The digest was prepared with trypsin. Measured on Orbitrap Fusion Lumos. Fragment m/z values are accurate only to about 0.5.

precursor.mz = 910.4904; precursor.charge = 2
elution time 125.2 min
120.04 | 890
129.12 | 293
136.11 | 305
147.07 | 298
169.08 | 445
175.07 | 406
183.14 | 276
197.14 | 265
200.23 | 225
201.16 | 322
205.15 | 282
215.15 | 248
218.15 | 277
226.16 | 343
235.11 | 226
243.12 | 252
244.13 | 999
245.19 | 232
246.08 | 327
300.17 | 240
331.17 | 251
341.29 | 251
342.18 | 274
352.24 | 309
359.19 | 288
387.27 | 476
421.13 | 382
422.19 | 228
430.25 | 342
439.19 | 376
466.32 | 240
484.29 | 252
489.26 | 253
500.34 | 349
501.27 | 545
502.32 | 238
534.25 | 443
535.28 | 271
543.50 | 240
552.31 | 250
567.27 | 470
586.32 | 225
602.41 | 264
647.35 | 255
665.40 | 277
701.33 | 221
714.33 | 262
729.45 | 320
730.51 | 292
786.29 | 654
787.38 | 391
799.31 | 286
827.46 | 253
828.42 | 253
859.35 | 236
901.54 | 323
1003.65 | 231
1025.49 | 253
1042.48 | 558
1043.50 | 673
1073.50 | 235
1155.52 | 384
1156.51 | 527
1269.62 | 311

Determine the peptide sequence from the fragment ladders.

Precursor neutral mass is 1818.966 Da (m/z 910.4904, charge state 2+).

y series read C-terminus first; origin at water plus a proton (19.018):
y1 147.07: +128.05 = K/Q
y2 244.13: +97.06 = P
y? 430.25: +186.12 = tentatively W, or A + D, or E + G, or S + V, order unknown
y? 567.27: +137.02 = H
y? 714.33: +147.06 = F
y? 827.46: +113.13 = L/I
y? 1042.48: +215.02 = tentatively K/Q + S, or N + T, order unknown
y? 1155.52: +113.04 = L/I
Subtract the last y ion from the whole peptide (MH+): 664.45 = a gap, not read here

The b ladder begins at 1.007 (a proton) and is read from the N-terminus:
b2 205.15: +204.14 = tentatively F + G, or G + M(+15.99), order unknown
b3 352.24: +147.09 = F
b4 439.19: +86.95 = S
b5 552.31: +113.12 = L/I
b6 665.40: +113.09 = L/I

That gives [gap 204.14]FSLLL[gap 215.02]LFH[gap 186.12]P(K/Q); these steps do not settle the rest. I and L are not distinguished.

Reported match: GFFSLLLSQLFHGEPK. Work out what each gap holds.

204.14 Da is GF, whose residues add up to 204.090.
215.02 Da is SQ, whose residues add up to 215.091.
186.12 Da is GE, whose residues add up to 186.064.
Its calculated mass is 1818.967 Da, and the precursor gives 1818.966.

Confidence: high, 99%
Peaks accounted for: 244.13 = y2 | 120.04 = immonium F | 1042.48 = y9 | 567.27 = y5 | 534.25 = b5-H2O | 1155.52 = y10 | 421.13 = b4-H2O | 439.19 = b4 | 226.16 = y2-H2O | 430.25 = y4 | 901.54 = p-H2O^2 | 352.24 = b3 | 147.07 = y1 | 129.12 = y1-H2O | 205.15 = b2 | 665.40 = b6 | 714.33 = y6 | 647.35 = b6-H2O | 1025.49 = y9-NH3 | 827.46 = y7 | 552.31 = b5